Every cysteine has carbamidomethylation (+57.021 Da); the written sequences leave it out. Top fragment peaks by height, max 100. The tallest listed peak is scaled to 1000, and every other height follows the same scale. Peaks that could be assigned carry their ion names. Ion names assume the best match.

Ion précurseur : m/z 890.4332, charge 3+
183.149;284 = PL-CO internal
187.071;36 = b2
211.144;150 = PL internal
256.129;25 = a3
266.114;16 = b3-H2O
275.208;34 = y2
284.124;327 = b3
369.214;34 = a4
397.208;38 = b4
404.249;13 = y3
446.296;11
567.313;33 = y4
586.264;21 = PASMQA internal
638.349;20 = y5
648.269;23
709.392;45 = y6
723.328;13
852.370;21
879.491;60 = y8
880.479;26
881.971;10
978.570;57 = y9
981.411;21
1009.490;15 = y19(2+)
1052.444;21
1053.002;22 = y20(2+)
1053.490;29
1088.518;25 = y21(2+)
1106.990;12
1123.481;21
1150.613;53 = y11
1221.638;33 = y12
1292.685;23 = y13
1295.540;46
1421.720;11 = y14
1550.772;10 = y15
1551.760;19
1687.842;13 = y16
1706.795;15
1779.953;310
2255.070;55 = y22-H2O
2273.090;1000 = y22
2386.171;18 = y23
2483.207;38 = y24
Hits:
- DAPLPASMQAHEEAAGDVGLAAYEKK - 99%
Modified residues: none
Chemical formula: C115H181N31O40S
Mass error: -0.9 ppm
Backbone bonds with an ion: 19 of 25
Protein: Uncharacterized protein (NVIE_010650, A0A060HNZ6)
Position in protein: 72-97
Taxon: Nitrososphaera viennensis
Measured neutral mass: 2668.278 Da
Residues the ladder does not order: D1-A2, M8-A10, G16-D17, G19-L20

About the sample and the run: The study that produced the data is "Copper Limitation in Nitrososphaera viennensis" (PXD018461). The sample derives from Nitrososphaera viennensis EN76. Sample conditions: strain: EN76; material: cells; treatment: copper limitation (TETA chelator); time: 13 days; extract: TRIzol protein extract. The digest was prepared with trypsin. The experiment used Q Exactive Plus as its mass spectrometer. Where isotope peaks gave a fragment's charge, it was converted to its singly charged m/z.